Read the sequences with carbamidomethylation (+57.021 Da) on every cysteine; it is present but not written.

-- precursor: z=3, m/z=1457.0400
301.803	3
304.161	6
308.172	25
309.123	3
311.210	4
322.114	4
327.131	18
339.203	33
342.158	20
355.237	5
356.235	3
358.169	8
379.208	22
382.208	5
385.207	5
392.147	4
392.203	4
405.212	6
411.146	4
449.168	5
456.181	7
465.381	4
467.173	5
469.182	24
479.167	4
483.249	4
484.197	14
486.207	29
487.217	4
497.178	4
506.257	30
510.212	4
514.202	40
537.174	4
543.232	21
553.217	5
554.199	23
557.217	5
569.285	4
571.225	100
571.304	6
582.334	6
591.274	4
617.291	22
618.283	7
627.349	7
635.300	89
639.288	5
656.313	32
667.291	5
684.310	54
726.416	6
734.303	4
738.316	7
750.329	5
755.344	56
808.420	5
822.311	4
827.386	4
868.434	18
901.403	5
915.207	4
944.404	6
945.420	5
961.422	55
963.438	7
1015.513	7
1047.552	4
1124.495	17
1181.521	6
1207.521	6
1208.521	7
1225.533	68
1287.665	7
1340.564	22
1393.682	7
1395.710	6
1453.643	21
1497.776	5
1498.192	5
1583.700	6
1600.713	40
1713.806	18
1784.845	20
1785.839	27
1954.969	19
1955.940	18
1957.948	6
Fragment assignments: 304.161 y2, 405.212 y3, 506.257 y4, 635.300 y5, 750.329 y6, 961.422 y8, 1124.495 y9, 1225.533 y10, 1340.564 y11, 1453.643 y12, 1600.713 y13, 1713.806 y14, 1784.845 y15, 617.291 y5-18, 944.404 y8-17, 1207.521 y10-18, 1208.521 y10-17, 1583.700 y13-17, 1015.513 b7-18, 308.172 HGL internal, 327.131 PND internal, 342.158 FHG internal, 355.237 GLAI internal, 379.208 HGLA internal, 514.202 DNFH internal, 557.217 PNDET internal, 1785.839 y15 13C
Candidate sequences:
1. [Acetyl]-WYTRDRLVPGPVFGSKDNFHGLAIFLDTYPNDETTER (prob. 90%)
Calculated mass: 4368.1240 Da
Precursor mass error: -5.9 ppm
Explained intensity: 47%
Protein match: Vesicular integral-membrane protein VIP36 (LMAN2, Q12907)
Protein positions: 136-172
Species: Homo sapiens
Measured neutral mass: 4368.098 Da
Residues whose order the peaks leave open: W1-L22, P30-N31, E36-R37

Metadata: This one is from Homo sapiens. Experimental condition: material: urinary exosomes. Fragmentation was done with HCD.